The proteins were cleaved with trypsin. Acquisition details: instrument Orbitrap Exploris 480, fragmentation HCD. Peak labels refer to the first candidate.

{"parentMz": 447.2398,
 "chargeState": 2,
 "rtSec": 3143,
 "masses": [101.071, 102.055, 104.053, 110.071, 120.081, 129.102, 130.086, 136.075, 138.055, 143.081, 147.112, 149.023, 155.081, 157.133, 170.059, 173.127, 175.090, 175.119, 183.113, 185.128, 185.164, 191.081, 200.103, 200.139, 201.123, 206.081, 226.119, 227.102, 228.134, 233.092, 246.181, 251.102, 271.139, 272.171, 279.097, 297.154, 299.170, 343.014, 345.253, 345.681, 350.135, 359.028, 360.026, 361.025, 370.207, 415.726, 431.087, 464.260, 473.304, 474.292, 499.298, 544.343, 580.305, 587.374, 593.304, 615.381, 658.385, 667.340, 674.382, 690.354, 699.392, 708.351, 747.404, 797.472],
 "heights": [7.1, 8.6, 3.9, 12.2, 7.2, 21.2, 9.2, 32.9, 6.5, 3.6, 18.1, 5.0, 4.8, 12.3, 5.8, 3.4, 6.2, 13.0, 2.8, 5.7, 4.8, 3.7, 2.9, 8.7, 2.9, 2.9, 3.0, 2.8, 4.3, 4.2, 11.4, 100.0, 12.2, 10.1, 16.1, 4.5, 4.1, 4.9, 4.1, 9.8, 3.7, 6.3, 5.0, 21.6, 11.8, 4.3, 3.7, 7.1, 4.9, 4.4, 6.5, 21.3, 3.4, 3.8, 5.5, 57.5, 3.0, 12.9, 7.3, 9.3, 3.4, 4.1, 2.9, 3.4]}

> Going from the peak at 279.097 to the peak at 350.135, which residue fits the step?
Gap 71.038: alanine (A), residue mass 71.037.

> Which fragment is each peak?
| m/z | ion |
|---|---|
| 251.10 | a2+ |
| 615.38 | y6+ |
| 136.08 | imm Y |
| 544.34 | y5+ |
| 129.10 | y1-H2O+ |
| 147.11 | y1+ |
| 279.10 | b2+ |
| 271.14 | internal AAQ |
| 370.21 | internal AAQV |
| 246.18 | y2+ |
| 130.09 | y1-NH3+ |
| 200.14 | internal QV-CO |
| 101.07 | imm Q |
| 473.30 | y4+ |
| 228.13 | internal QV |
| 299.17 | internal AQV |
| 350.14 | b3+ |
| 143.08 | internal AA |
| 200.10 | internal AQ |

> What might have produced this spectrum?
DYAAQVVK (99%)

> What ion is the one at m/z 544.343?
The signal at m/z 544.343 is annotated y5+: the last 5 residues (AQVVK), charge 1+.